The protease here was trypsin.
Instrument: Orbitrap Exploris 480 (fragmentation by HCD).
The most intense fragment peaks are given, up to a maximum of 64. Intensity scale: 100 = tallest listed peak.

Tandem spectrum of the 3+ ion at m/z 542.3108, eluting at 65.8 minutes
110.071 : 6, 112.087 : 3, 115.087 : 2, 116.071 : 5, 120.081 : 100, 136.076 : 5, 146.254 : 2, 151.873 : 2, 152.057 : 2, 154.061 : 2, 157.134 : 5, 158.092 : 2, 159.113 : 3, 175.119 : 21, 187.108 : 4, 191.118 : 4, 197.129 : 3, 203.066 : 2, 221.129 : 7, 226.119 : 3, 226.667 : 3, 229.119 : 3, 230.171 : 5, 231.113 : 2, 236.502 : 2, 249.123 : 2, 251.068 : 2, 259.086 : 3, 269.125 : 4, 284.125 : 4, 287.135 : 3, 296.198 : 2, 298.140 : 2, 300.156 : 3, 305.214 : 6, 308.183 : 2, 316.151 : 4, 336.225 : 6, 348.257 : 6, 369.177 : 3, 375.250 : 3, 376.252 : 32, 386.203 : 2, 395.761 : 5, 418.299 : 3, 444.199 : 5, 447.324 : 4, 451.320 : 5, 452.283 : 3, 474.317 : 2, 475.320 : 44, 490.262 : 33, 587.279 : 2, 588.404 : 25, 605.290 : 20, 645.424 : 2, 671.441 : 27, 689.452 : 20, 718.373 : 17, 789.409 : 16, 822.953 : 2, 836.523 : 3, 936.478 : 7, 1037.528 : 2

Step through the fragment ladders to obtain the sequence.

Precursor m/z 542.3108, charge 3+, neutral mass 1623.911 Da.

y series, read from the C-terminus, beginning at water plus a proton (19.018):
y1 175.119: +156.101 = R
y 490.262: +315.143 = an unread stretch
y 605.290: +115.028 = D
y 718.373: +113.083 = L/I
y 789.409: +71.036 = A
y 936.478: +147.069 = F
y 1037.528: +101.050 = T
MH+ - last y ion: 587.39 = an unread stretch

The b series is read from the N-terminus and starts from a proton (1.007):
b1 376.252: +375.245 = A with the terminal +304.21
b2 475.320: +99.068 = V
b3 588.404: +113.084 = L/I
b4 689.452: +101.048 = T
b5 836.523: +147.071 = F

Partial sequence: (tmtpro)-AVLTFALD(315.143 Da)R. Leu and Ile weigh the same, so both are written L.

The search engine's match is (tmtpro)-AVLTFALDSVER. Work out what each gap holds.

Gap 315.143 -> SVE (315.143)
The peptide's calculated mass is 1623.916 Da.

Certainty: 0.99
Ion assignments: imm(R-NH3) = 112.087, imm(F) = 120.081, y1-NH3 = 158.092, internal-SV-CO = 159.113, y1 = 175.119, internal-SV = 187.108, internal-DS = 203.066, internal-TF-CO = 221.129, internal-LD = 229.119, internal-TF-H2O = 231.113, internal-TF = 249.123, y2-NH3 = 287.135, internal-LDS-H2O = 298.140, internal-ALD = 300.156, whole tag = 305.214, internal-LDS = 316.151, a1 = 348.257, b1 = 376.252, y3-NH3 = 386.203, a2 = 447.324, b2 = 475.320, y4 = 490.262, y5-H2O = 587.279, b3 = 588.404, y5 = 605.290, b4-H2O = 671.441, b4 = 689.452, y6 = 718.373, y7 = 789.409, b5 = 836.523, y8 = 936.478, y9 = 1037.528